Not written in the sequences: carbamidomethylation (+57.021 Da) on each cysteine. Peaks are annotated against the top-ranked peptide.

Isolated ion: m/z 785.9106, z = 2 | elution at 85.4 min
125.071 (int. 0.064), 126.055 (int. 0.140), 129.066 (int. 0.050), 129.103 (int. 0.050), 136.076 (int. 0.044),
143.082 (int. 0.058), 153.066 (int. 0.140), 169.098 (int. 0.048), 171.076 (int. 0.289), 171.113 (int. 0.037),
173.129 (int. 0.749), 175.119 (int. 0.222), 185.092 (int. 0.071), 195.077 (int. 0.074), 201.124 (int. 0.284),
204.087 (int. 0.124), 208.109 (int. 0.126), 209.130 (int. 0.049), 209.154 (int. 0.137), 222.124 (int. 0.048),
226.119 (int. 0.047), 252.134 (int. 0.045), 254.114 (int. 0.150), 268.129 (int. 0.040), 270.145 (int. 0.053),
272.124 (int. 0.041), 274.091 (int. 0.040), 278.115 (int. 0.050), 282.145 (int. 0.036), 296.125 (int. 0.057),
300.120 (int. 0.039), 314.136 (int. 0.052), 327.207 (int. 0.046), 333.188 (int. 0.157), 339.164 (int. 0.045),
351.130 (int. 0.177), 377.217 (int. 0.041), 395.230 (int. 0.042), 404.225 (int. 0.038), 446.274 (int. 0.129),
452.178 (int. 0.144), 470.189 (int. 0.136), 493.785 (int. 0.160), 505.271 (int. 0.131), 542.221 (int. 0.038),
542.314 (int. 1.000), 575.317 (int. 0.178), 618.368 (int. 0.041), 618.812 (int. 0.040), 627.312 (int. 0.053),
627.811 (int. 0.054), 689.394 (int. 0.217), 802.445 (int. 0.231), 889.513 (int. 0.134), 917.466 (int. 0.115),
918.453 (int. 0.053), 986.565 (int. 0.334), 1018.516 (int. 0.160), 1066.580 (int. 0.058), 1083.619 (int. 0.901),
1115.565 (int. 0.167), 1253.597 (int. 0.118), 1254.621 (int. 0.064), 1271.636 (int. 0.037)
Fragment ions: 175.119 is y1 | 333.188 is y3 | 404.225 is y4 | 505.271 is y5 | 689.394 is y7 | 889.513 is y9 | 986.565 is y10 | 493.785 is y10++ | 1083.619 is y11 | 542.314 is y11++ | 300.120 is b3 | 1066.580 is y11-NH3 | 195.077 is b2-H2O | 470.189 is b5-H2O | 185.092 is a2 | 272.124 is a3 | 143.082 is internal AA | 173.129 is internal SL-CO | 201.124 is internal SL | 282.145 is internal PPS | 395.230 is internal PPSL
Leading candidate: (pyro)-QTSSTPPSLALTAASR [0.99]
Modifications: cyclisation to pyroglutamate on the N-terminus
Formula: C66H111N19O25
Calculated mass: 1569.7999 Da
Cleavages seen: 9 of 15
Observed mass: 1569.807 Da

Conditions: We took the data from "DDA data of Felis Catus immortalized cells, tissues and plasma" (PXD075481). The material is from Felis catus. Recorded for this sample: material: brain tissue; health: healthy. Cleaved with trypsin. Instrument: Q Exactive HF (fragmentation by HCD).